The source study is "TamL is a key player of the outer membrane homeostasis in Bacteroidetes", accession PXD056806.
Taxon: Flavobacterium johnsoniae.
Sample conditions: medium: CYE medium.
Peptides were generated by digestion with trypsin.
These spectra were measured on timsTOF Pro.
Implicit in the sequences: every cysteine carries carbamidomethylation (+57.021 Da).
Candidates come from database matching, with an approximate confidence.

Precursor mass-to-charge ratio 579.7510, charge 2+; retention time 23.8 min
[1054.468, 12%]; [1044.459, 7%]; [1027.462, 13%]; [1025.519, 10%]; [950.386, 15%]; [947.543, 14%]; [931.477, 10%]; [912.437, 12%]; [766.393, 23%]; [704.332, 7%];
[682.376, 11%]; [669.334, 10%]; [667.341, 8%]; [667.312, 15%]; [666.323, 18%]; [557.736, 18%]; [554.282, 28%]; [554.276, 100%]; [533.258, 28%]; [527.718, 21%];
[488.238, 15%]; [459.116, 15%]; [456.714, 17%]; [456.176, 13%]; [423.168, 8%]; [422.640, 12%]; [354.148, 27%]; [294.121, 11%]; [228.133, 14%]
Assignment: MDDDKFTMR
Confidence: confident, 99%
Could also be: none close
Molecular formula: C47H75N13O17S2; Calculated monoisotopic mass: 1157.4845 Da; Precursor error: +2.5 ppm; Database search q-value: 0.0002; From protein: adenosine deaminase (Fjoh_3493, A5FE69); Precursor neutral mass: 1157.487 Da
Fragment assignments: 554.276 is y4; 682.376 is y5; 912.437 is y7; 456.714 is y7^2; 1027.462 is y8; 459.116 is b4-H2O